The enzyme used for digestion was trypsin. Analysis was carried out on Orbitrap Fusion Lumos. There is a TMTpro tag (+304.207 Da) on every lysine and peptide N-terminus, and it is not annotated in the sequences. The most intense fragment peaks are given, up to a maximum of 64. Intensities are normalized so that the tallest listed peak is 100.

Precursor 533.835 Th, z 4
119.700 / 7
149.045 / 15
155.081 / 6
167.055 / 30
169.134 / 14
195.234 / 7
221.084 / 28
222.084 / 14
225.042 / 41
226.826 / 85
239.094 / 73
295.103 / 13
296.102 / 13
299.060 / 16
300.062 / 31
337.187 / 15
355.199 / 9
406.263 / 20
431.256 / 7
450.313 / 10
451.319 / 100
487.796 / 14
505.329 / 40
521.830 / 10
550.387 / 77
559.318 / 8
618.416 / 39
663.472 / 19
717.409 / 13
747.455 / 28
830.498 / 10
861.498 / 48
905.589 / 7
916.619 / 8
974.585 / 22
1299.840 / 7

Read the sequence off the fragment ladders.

Converting the precursor at m/z 533.835 (4+) to neutral mass gives 2131.311 Da.

From the C-terminus, the y series, with water plus one proton (19.018) as its origin:
y1 451.319: +432.301 = K(+304.21)
y2 550.387: +99.068 = V
y3 663.472: +113.085 = L/I
y? 916.619: +253.147 = a gap that may be P + R (this step gives no order)
Delta mass, final y ion to intact peptide (MH+): 1215.70 = an open gap

The b-ion series, read from the N-terminus, with a start of 1.007 (one proton):
b1 406.263: +405.256 = T with the terminal +304.21
b2 505.329: +99.066 = V
b3 618.416: +113.087 = L/I
b4 747.455: +129.039 = E
b5 861.498: +114.043 = N
b6 974.585: +113.087 = L/I

The complement of y 916.619 lies 242.12 from b 974.585: a gap that may be E + L/I, or N + Q (this step gives no order)

Partial sequence: TVLENL{242.12}{253.147}LVK. Each L may be isoleucine.

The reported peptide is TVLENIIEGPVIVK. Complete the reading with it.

Gap 242.12 -> IE (242.127)
Gap 253.147 -> GPV (253.143)
Peptide mass: 2131.311 Da (calculated).

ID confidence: 99%
Marked peaks:
* 451.319 = y1
* 550.387 = y2
* 663.472 = y3
* 916.619 = y6
* 406.263 = b1
* 505.329 = b2
* 618.416 = b3
* 747.455 = b4
* 861.498 = b5
* 974.585 = b6
* 155.081 = int GP